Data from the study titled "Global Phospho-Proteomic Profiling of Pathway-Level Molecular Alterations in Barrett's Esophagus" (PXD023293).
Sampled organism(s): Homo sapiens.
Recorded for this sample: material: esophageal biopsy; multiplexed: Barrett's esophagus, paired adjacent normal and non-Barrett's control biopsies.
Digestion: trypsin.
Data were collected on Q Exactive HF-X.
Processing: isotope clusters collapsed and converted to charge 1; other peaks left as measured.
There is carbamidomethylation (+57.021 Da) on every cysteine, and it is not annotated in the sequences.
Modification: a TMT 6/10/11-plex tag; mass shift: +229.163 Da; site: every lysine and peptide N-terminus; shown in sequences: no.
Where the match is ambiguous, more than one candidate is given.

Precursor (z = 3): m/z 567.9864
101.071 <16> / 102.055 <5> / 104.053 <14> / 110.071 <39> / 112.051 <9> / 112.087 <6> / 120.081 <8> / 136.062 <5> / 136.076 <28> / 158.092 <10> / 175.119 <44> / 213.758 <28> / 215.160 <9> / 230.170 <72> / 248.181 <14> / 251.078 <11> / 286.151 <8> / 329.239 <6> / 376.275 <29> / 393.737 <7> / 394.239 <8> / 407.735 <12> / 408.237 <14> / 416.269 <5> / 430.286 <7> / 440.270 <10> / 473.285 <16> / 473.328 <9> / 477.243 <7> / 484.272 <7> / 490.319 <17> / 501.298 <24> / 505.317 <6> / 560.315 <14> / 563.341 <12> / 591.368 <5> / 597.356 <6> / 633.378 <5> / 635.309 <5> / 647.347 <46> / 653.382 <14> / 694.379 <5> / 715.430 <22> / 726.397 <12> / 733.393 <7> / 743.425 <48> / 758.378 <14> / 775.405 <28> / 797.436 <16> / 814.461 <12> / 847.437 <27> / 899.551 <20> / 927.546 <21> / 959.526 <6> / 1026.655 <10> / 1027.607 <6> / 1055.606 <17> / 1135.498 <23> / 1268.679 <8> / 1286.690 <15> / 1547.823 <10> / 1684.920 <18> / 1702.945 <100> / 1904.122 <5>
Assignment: RDLEALQSSGLQR, probability 99%
Modifications: only the fixed ones
Elemental formula: C68[13C]4H125N22[15N]O24
Calculated monoisotopic mass: 1700.9372 Da
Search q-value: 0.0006
Source protein: Prominin-2 (PROM2, Q8N271)
Protein positions: 604-616
Species: Homo sapiens
Order not shown by the fragments: R1-D2, L3-E4, L11-Q12
Matched peaks: y1 +R = 175.119 | y4 +GLQ = 473.285 | y5 +S = 560.315 | y6 +S = 647.347 | y7 +Q = 775.405 | y9 +AL = 959.526 | b2 +RD = 501.298 | b4 +LE = 743.425 | b5 +A = 814.461 | b5^2+ = 407.735 | b6 +L = 927.546 | b7 +Q = 1055.606 | b10 +SSG = 1286.690 | y1-NH3 = 158.092 | y2-NH3 = 286.151 | y7-NH3 = 758.378 | b2-NH3 = 484.272 | b3-NH3 = 597.356 | b4-NH3 = 726.397 | b5-NH3 = 797.436 | b10-H2O = 1268.679 | a4 = 715.430 | a6 = 899.551 | a7 = 1027.607 | immonium Q = 101.071 | immonium E = 102.055 | immonium R-NH3 = 112.087 | cleaved tag = 230.170